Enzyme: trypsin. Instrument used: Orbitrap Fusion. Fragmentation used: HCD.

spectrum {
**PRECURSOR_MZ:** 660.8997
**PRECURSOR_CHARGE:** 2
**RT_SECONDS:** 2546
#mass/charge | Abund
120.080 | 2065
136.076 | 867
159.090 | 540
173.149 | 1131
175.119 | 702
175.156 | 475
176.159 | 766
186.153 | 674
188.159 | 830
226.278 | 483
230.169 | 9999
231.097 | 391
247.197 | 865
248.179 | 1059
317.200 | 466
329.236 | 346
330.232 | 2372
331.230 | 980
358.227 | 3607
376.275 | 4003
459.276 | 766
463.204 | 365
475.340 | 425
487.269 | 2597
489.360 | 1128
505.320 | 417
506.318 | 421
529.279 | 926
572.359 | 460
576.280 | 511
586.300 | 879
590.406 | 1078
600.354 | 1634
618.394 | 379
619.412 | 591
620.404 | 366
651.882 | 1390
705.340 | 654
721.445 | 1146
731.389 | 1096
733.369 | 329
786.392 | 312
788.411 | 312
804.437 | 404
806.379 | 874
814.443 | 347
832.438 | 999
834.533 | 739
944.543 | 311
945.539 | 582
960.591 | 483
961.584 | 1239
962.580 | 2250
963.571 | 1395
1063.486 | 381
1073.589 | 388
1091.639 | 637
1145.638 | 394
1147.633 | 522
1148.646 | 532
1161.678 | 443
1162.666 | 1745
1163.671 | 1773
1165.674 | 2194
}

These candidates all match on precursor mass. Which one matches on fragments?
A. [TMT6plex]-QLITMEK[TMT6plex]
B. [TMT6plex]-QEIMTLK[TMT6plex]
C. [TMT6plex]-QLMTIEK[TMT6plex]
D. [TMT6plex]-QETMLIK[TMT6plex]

[TMT6plex]-QEIMTLK[TMT6plex], choice B.

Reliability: almost certain
Interpreted peaks:
cleaved tag: 230.17
a1: 330.23
b1: 358.23
y1: 376.28
a2: 459.28
b2: 487.27
y2: 489.36
a3: 572.36
y3: 590.41
b3: 600.35
y4: 721.45
b4: 731.39
b5: 832.44
y5: 834.53
y6: 963.57